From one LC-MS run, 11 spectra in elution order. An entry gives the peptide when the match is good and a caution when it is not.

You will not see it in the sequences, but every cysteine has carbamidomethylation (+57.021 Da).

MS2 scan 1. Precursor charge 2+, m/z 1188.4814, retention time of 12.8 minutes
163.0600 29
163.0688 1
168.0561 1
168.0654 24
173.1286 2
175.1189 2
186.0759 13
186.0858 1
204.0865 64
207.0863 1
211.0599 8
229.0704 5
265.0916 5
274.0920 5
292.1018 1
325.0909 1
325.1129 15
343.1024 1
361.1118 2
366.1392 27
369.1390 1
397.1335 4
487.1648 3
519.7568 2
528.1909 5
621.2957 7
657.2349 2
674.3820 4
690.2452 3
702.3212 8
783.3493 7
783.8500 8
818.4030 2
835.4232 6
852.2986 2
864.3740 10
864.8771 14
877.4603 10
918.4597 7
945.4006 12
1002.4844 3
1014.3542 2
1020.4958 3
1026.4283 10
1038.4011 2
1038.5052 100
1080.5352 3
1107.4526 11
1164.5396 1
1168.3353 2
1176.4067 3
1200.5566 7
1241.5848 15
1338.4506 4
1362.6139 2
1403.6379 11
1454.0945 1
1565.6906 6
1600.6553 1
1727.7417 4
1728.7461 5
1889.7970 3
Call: none found

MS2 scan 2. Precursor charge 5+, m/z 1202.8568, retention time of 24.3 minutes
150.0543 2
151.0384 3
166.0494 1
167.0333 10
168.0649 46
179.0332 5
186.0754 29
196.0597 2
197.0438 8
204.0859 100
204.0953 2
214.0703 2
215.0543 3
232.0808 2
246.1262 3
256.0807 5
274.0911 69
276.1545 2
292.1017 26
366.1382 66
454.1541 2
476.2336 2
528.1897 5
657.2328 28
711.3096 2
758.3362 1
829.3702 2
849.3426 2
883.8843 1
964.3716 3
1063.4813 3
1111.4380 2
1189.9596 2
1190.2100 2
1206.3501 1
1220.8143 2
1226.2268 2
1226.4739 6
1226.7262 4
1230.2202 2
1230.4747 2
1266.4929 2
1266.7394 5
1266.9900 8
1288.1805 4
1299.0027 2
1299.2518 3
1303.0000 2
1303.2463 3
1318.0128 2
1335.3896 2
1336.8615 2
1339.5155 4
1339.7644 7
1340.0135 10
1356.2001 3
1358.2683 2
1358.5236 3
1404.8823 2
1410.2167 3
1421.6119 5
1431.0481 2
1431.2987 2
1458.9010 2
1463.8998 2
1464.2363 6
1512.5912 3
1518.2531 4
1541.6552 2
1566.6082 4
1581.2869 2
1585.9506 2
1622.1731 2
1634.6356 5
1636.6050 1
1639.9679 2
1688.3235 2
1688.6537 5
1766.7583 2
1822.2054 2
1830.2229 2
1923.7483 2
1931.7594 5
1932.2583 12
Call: no confident match

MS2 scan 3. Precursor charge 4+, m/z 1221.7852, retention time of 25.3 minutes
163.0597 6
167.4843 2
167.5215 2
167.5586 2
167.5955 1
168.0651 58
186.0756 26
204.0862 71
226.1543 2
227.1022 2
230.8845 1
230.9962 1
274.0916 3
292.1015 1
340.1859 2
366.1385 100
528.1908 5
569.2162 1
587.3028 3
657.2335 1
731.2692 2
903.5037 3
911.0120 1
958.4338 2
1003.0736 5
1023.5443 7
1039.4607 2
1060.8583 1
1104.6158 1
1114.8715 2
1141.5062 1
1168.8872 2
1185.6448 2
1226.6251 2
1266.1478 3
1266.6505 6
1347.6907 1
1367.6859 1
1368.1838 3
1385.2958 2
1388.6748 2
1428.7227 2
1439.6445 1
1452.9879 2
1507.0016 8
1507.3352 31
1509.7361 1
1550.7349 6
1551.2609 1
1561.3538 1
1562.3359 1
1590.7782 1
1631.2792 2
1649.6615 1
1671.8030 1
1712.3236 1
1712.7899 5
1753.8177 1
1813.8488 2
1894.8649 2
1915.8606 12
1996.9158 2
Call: no peptide assigned

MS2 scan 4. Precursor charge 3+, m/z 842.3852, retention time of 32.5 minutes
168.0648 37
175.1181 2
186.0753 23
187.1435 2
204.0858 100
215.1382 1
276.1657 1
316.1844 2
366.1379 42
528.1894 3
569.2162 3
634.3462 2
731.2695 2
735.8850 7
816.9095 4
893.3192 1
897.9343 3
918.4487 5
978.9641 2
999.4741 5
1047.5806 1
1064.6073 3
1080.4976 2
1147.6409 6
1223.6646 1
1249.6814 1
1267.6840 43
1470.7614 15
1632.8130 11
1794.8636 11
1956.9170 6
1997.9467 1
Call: TLTLFN(+1460.53)VTR - good
Mods: an N-glycan of composition HexNAc4Hex4 on N6; Chemical formula: C104H173N17O54; Monoisotopic mass: 2524.1314 Da; Precursor mass error: +0.9 ppm
Annotation: 168.0648 HexNAc-2H2O oxonium, 175.1181 y1, 186.0753 HexNAc-H2O oxonium, 187.1435 a2, 204.0858 HexNAc oxonium, 215.1382 b2, 276.1657 y2, 316.1844 b3, 366.1379 HexHexNAc oxonium, 528.1894 Hex2HexNAc oxonium, 634.3462 Y1 2+, 735.8850 Y2 2+, 816.9095 Y3 2+, 897.9343 Y4 2+, 978.9641 Y5 2+, 1064.6073 Y0, 1267.6840 Y1, 1470.7614 Y2, 1632.8130 Y3, 1794.8636 Y4, 1956.9170 Y5

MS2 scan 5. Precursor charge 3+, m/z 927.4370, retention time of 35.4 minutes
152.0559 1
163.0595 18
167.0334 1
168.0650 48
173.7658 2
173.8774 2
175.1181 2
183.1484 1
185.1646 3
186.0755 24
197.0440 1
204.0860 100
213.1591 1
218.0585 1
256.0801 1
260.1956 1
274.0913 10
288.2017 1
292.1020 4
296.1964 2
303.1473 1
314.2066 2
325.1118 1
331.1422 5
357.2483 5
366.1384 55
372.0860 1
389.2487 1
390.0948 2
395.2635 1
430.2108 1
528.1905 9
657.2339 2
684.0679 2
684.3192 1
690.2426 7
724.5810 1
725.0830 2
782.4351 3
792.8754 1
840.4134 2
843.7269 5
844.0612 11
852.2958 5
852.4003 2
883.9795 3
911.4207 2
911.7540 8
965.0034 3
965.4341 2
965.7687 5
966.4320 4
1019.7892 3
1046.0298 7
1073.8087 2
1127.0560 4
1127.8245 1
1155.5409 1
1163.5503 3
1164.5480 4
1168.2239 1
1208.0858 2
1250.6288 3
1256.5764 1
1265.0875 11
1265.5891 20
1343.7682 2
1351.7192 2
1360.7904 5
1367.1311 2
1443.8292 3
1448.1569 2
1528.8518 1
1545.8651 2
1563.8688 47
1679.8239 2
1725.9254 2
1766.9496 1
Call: VITVQVANFTLR with an N-glycan of about 1420 Da, composition not settled - good
Annotation: 168.0650 HexNAc-2H2O oxonium, 175.1181 y1, 185.1646 a2, 186.0755 HexNAc-H2O oxonium, 204.0860 HexNAc oxonium, 213.1591 b2, 288.2017 y2, 296.1964 b3-H2O, 314.2066 b3, 366.1384 HexHexNAc oxonium, 389.2487 y3, 395.2635 b4-H2O, 528.1905 Hex2HexNAc oxonium, 782.4351 Y1 2+, 883.9795 Y2 2+, 965.0034 Y3 2+, 1046.0298 Y4 2+, 1127.0560 Y5 2+, 1360.7904 Y0, 1563.8688 Y1, 1766.9496 Y2

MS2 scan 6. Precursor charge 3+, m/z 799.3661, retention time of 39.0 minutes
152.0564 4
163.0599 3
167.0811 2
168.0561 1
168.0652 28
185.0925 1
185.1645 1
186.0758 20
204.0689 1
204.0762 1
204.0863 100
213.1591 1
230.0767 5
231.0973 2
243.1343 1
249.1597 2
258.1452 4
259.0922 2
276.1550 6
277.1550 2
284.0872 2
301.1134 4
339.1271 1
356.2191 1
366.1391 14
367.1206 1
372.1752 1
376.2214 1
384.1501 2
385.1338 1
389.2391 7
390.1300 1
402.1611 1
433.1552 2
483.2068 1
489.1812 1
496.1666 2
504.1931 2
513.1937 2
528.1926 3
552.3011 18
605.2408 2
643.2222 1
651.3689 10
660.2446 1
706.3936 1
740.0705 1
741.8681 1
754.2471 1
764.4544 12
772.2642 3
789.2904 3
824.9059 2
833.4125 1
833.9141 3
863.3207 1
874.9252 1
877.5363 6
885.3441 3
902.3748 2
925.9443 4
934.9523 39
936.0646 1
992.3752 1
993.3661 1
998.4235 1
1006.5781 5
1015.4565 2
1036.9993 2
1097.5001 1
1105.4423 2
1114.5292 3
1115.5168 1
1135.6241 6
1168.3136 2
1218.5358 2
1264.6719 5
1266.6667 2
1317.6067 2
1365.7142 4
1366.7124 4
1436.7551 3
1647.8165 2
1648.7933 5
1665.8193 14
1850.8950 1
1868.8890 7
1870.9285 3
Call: DN(+730.26)ATEEEILVYLEK - good
Mods: an N-glycan of composition HexNAc2Hex2 on N2; Chemical formula: C101H162N18O48; Monoisotopic mass: 2395.0789 Da; Precursor mass error: -1.0 ppm
Annotation: 168.0652 HexNAc-2H2O oxonium, 185.1645 int(LV-CO), 186.0758 HexNAc-H2O oxonium, 204.0863 HexNAc oxonium, 213.1591 int(LV), 230.0767 b2, 231.0973 int(TE), 243.1343 int(EI), 249.1597 int(YL-CO), 258.1452 y2-H2O, 259.0922 int(EE), 276.1550 y2, 277.1550 int(YL), 284.0872 b3-NH3, 301.1134 b3, 356.2191 int(EIL), 366.1391 HexHexNAc oxonium, 372.1752 int(EEI), 376.2214 int(LVY), 384.1501 b4-H2O, 385.1338 b4-NH3, 389.2391 y3, 402.1611 b4, 489.1812 int(TEEE), 513.1937 b5-H2O, 528.1926 Hex2HexNAc oxonium, 552.3011 y4, 643.2222 b6-NH3, 651.3689 y5, 660.2446 b6, 764.4544 y6, 772.2642 b7-NH3, 789.2904 b7, 833.4125 Y0 2+, 877.5363 y7, 885.3441 b8-NH3, 902.3748 b8, 934.9523 Y1 2+, 998.4235 b9-NH3, 1006.5781 y8, 1015.4565 b9, 1097.5001 b10-NH3, 1114.5292 b10, 1135.6241 y9, 1264.6719 y10, 1365.7142 y11, 1366.7124 y11 13C, 1436.7551 y12, 1665.8193 Y0, 1868.8890 Y1

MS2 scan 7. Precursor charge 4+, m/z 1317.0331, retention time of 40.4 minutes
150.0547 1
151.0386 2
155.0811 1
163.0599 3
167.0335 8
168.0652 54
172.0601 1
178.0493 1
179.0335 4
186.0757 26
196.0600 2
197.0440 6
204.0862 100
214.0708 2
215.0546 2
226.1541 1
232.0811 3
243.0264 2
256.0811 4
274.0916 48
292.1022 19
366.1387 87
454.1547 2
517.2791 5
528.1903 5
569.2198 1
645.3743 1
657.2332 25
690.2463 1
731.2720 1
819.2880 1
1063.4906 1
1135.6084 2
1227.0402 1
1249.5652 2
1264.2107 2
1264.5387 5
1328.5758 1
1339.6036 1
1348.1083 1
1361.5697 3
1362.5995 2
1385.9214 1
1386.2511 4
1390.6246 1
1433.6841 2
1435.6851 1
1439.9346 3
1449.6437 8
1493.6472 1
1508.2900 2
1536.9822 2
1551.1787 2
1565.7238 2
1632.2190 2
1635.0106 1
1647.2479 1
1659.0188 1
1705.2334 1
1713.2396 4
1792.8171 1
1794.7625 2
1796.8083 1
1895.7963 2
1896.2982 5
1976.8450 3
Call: ELPGVCN(+2569.90)ETMMALWEECKPCLK - good
Mods: an N-glycan of composition HexNAc5Hex6NeuAc2 on N7; Chemical formula: C212H342N36O107S5; Monoisotopic mass: 5264.1031 Da; Precursor mass error: +0.0 ppm
Annotation: 155.0811 int(PG), 168.0652 HexNAc-2H2O oxonium, 186.0757 HexNAc-H2O oxonium, 204.0862 HexNAc oxonium, 226.1541 int(KP), 274.0916 NeuAc-H2O oxonium, 292.1022 NeuAc oxonium, 366.1387 HexHexNAc oxonium, 517.2791 y4, 528.1903 Hex2HexNAc oxonium, 645.3743 y5, 657.2332 HexHexNAcNeuAc oxonium, 1063.4906 y8, 1227.0402 y20 2+, 1249.5652 y9, 1348.1083 Y0 2+, 1433.6841 y11, 1449.6437 Y1 2+, 1551.1787 Y2 2+, 1632.2190 Y3 2+, 1713.2396 Y4 2+, 1796.8083 y14

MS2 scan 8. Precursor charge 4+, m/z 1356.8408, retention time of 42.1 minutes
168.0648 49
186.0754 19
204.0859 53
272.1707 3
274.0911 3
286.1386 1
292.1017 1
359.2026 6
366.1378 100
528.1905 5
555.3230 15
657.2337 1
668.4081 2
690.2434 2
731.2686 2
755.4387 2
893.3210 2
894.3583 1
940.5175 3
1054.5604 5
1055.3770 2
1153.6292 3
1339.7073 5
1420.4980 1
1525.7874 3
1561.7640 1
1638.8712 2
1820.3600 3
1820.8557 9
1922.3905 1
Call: unassigned

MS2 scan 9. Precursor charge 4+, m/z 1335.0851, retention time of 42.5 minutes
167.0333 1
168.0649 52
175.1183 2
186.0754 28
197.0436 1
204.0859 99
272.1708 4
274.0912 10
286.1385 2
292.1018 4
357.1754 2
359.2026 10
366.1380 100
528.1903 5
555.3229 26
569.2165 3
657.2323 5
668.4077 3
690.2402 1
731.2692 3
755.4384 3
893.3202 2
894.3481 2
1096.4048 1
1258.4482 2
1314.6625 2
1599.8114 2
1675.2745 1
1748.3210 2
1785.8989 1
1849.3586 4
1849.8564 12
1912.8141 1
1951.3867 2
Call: unidentified

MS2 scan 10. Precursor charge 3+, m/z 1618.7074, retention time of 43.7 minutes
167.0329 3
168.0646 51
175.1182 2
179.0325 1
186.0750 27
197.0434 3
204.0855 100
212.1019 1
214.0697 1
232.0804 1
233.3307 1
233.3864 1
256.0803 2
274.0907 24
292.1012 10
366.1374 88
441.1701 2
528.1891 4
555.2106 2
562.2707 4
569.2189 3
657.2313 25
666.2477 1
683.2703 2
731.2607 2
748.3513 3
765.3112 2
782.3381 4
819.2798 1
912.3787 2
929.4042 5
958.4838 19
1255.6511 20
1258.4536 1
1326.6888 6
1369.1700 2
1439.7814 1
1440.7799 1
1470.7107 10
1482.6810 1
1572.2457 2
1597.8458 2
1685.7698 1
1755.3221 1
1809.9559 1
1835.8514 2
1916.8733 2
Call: NPNNDQVFPN(+2116.76)GTLAPSIPIWGGSWR - good
Mods: an N-glycan of composition HexNAc5Hex5NeuAc1 on N10; Chemical formula: C205H313N41O94; Monoisotopic mass: 4853.0972 Da; Precursor mass error: +0.6 ppm
Annotation: 168.0646 HexNAc-2H2O oxonium, 175.1182 y1, 186.0750 HexNAc-H2O oxonium, 204.0855 HexNAc oxonium, 212.1019 b2, 274.0907 NeuAc-H2O oxonium, 292.1012 NeuAc oxonium, 366.1374 HexHexNAc oxonium, 441.1701 int(PNND), 528.1891 Hex2HexNAc oxonium, 555.2106 b5, 562.2707 y5, 657.2313 HexHexNAcNeuAc oxonium, 666.2477 b6-NH3, 683.2703 b6, 748.3513 y6, 765.3112 b7-NH3, 782.3381 b7, 912.3787 b8-NH3, 929.4042 b8, 958.4838 y8, 1255.6511 y11, 1326.6888 y12, 1369.1700 Y0 2+, 1439.7814 y13, 1440.7799 y13 13C, 1470.7107 Y1 2+, 1482.6810 b14, 1572.2457 Y2 2+, 1597.8458 y15

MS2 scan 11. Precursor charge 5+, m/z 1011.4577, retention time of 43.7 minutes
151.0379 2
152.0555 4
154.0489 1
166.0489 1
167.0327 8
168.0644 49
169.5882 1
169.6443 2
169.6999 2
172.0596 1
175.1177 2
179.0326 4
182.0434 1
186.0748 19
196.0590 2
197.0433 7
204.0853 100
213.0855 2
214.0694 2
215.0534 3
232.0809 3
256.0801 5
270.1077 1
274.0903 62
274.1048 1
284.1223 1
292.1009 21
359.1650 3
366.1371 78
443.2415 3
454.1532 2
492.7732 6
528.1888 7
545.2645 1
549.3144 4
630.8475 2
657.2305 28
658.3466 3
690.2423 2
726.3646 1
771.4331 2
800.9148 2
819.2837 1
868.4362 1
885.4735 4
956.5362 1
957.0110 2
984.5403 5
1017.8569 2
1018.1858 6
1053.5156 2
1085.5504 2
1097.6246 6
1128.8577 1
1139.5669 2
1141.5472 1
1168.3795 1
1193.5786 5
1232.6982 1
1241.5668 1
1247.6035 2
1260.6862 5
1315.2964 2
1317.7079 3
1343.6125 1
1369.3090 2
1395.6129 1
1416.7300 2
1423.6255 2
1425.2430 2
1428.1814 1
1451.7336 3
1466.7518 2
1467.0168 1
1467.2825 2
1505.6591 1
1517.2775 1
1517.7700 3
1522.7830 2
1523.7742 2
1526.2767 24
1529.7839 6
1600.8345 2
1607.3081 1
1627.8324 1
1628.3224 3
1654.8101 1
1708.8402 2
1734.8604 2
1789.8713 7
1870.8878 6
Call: RSDSVILNVLYGPDAPTISPLN(+2204.77)TSYR - good
Mods: an N-glycan of composition HexNAc4Hex5NeuAc2 on N22; Chemical formula: C210H338N40O102; Monoisotopic mass: 5052.2491 Da; Precursor mass error: +0.6 ppm
Annotation: 168.0644 HexNAc-2H2O oxonium, 175.1177 y1, 186.0748 HexNAc-H2O oxonium, 204.0853 HexNAc oxonium, 213.0855 int(PD), 270.1077 int(GPD), 274.0903 NeuAc-H2O oxonium, 284.1223 int(PDA), 292.1009 NeuAc oxonium, 359.1650 b3, 366.1371 HexHexNAc oxonium, 443.2415 b8 2+, 492.7732 b9 2+, 528.1888 Hex2HexNAc oxonium, 545.2645 b5, 549.3144 b10 2+, 630.8475 b11 2+, 657.2305 HexHexNAcNeuAc oxonium, 658.3466 b6, 771.4331 b7, 800.9148 b15 2+, 885.4735 b8, 984.5403 b9, 1017.8569 Y1 3+, 1018.1858 Y1 3+ 13C, 1085.5504 Y2 3+, 1097.6246 b10, 1139.5669 Y3 3+, 1193.5786 Y4 3+, 1232.6982 a11, 1247.6035 Y5 3+, 1260.6862 b11, 1317.7079 b12, 1526.2767 Y1 2+, 1529.7839 b14, 1600.8345 b15, 1708.8402 Y3 2+, 1789.8713 Y4 2+, 1870.8878 Y5 2+

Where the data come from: Proteins were cut into peptides with trypsin. Peptide fragmentation: HCD.